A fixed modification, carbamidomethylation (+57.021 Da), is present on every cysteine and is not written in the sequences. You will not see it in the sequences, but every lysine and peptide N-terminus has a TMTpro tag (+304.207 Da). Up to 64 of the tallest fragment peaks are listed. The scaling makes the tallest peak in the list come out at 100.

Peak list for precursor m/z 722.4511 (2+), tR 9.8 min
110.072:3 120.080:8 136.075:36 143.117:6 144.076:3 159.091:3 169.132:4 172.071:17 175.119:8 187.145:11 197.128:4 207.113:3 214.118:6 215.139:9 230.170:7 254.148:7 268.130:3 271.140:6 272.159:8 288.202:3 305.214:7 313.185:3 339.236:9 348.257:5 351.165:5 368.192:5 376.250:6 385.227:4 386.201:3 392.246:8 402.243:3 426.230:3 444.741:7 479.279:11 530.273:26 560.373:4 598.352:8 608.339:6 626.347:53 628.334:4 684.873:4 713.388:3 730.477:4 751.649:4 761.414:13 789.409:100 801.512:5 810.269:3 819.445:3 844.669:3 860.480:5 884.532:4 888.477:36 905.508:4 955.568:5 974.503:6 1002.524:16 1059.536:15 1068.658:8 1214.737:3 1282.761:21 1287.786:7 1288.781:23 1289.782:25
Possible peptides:
  ALALGALQNIR | 90%
Mass error: -1.2 ppm
Bond coverage: 8 of 10
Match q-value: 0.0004
Protein match: Collagen alpha-1(XII) chain (COL12A1, Q99715)
Position in protein: 2385-2395
Organism: Homo sapiens
Order taken from the database: L4-G5, L7-Q8
Interpreted peaks:
175.119: y1
288.202: y2
402.243: y3
884.532: y8
955.568: y9
1068.658: y10
376.250: b1
560.373: b3
730.477: b5
801.512: b6
348.257: a1
305.214: intact tag

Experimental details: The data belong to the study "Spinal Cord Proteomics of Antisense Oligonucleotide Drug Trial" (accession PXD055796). Sample origin: Homo sapiens. Sample conditions: run type: fraction series; material: spinal cord tissue; extract: high-pH reversed-phase peptide fraction; fraction: 28. The enzyme used for digestion was trypsin. Instrument used: Orbitrap Astral. Fragmentation used: HCD.